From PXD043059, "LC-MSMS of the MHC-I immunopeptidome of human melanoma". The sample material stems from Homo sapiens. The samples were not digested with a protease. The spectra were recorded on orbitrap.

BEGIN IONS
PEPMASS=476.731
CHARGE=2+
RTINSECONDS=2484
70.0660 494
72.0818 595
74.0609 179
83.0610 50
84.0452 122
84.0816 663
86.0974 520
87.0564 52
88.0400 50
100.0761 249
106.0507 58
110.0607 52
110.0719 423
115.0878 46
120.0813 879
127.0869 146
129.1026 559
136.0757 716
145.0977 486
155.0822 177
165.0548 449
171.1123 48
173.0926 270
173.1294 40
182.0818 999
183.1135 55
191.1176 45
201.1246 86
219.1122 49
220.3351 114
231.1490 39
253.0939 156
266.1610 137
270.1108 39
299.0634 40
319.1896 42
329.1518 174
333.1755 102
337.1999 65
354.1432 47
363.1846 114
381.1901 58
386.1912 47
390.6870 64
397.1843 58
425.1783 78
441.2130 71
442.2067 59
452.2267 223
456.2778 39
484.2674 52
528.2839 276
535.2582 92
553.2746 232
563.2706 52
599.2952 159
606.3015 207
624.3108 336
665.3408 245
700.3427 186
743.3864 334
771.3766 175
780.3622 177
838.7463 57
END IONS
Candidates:
1. ATDHKAFY | 99%
Modifications: none
Explained intensity: 65%
Cleavages seen: 7 of 7
Taxon: Homo sapiens
Measured neutral mass: 951.447 Da
Peaks accounted for: 182.0818 y1, 329.1518 y2, 528.2839 y4, 665.3408 y5, 333.1755 y5^2, 780.3622 y6, 390.6870 y6^2, 441.2130 y7^2, 173.0926 b2, 425.1783 b4, 553.2746 b5, 624.3108 b6, 771.3766 b7, 386.1912 b7^2, 155.0822 b2-H2O, 270.1108 b3-H2O, 535.2582 b5-H2O, 606.3015 b6-H2O, 145.0977 a2, 397.1843 a4, 743.3864 a7, 191.1176 internal AF-CO, 219.1122 internal AF, 253.0939 internal DH, 266.1610 internal HK, 337.1999 internal HKA, 354.1432 internal TDH, 381.1901 internal DHK, 452.2267 internal DHKA, 484.2674 internal HKAF, 74.0609 T immonium, 84.0816 K-NH3 immonium, 88.0400 D immonium, 110.0719 H immonium, 120.0813 F immonium, 136.0757 Y immonium